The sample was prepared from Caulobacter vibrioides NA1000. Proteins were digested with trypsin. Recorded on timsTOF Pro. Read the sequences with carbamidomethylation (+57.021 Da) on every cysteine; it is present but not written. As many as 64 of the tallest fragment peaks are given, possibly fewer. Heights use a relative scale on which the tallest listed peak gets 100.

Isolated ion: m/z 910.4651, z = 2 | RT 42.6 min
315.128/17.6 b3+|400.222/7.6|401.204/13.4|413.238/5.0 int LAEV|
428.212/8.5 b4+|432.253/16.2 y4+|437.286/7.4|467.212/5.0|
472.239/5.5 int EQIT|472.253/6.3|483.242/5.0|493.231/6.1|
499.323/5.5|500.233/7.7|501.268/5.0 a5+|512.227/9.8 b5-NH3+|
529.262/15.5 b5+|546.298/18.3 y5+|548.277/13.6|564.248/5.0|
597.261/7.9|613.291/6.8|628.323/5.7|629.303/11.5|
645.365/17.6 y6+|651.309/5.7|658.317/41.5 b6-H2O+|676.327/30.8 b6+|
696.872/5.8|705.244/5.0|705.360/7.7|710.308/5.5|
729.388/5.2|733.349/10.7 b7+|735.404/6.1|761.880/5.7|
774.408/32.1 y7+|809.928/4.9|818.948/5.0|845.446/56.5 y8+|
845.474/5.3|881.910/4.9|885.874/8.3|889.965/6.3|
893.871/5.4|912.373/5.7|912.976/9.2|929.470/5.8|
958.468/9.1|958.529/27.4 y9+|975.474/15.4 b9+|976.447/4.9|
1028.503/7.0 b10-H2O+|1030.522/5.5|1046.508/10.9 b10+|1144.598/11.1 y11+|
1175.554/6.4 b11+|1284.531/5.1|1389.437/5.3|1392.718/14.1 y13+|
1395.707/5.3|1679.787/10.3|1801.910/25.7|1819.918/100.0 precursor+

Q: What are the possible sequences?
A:
1) GEQITFGELAEVNGTVR: 0.99